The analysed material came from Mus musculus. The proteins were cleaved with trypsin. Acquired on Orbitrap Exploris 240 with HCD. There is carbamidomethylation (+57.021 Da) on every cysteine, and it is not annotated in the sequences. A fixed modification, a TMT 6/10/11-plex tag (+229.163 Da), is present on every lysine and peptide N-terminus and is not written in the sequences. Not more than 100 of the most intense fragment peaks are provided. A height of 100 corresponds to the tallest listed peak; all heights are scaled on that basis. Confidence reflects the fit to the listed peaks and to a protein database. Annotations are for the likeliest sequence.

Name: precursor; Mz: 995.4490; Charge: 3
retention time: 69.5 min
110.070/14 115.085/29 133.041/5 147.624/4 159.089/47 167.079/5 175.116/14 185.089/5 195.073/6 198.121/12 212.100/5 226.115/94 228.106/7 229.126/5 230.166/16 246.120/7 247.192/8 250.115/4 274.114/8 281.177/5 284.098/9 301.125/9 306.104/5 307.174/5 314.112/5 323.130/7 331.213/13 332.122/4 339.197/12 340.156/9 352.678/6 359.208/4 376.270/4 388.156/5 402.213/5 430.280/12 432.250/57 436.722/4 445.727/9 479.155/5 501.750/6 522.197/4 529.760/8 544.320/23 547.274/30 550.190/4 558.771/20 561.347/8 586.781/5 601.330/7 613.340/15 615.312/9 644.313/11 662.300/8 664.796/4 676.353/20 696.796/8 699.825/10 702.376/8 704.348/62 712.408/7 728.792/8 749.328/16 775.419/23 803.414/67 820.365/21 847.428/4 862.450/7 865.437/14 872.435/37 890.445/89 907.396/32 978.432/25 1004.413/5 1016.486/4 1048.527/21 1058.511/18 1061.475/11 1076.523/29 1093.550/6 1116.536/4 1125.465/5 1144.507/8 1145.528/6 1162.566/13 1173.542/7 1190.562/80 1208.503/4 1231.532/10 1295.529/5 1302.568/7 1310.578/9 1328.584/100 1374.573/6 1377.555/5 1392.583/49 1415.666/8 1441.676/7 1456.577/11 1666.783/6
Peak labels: 175.116 y1+ +R; 432.250 y4+ +GTV; 547.274 y5+ +D; 662.300 y6+ +D; 749.328 y7+ +S; 820.365 y8+ +A; 907.396 y9+ +S; 978.432 y10+ +A; 1125.465 y11+ +M(+15.99); 1456.577 y14+ +PSM(+15.99); 728.792 y14++; 331.213 b1+ +T; 430.280 b2+ +V; 544.320 b3+ +N; 704.348 b4+ +C; 803.414 b5+ +V; 890.445 b6+ +S; 1076.523 b7+ +W; 1190.562 b8+ +N; 1415.666 b10+ +PQ; 1208.503 y12-CH4SO+; 1295.529 y13-CH4SO+; 1392.583 y14-CH4SO+; 696.796 y14-CH4SO++; 872.435 b6-H2O+; 1058.511 b7-H2O+; 1173.542 b8-NH3+; 676.353 a4+; 775.419 a5+; 862.450 a6+; 1048.527 a7+; 1162.566 a8+; 167.079 int PS-H2O; 185.089 int PS; 198.121 int PQ-CO; 212.100 int NP; 226.115 int PQ; 246.120 int SW-CO; 274.114 int SW; 301.125 int WN; 314.112 int PSM(+15.99)-H2O; 332.122 int PSM(+15.99); 339.197 int PQI; 340.156 int NPQ; 388.156 int SWN; 479.155 int PSM(+15.99)M(+15.99); 550.190 int PSM(+15.99)M(+15.99)A; 133.041 imm. C(cam); 159.089 imm. W; 230.166 whole tag
Top hit: TVNCVSWNPQIPSM(+15.99)M(+15.99)ASASDDGTVR [very strong, 99%]
Theoretical neutral mass: 2983.3677 Da
Explained intensity: 70%
Bonds covered: 19 of 24
Protein match: WD repeat-containing protein 26 (Wdr26, Q8C6G8)
Taxon: Mus musculus
Stretches of unproven order: P9-Q10, P12-M14, G22-V24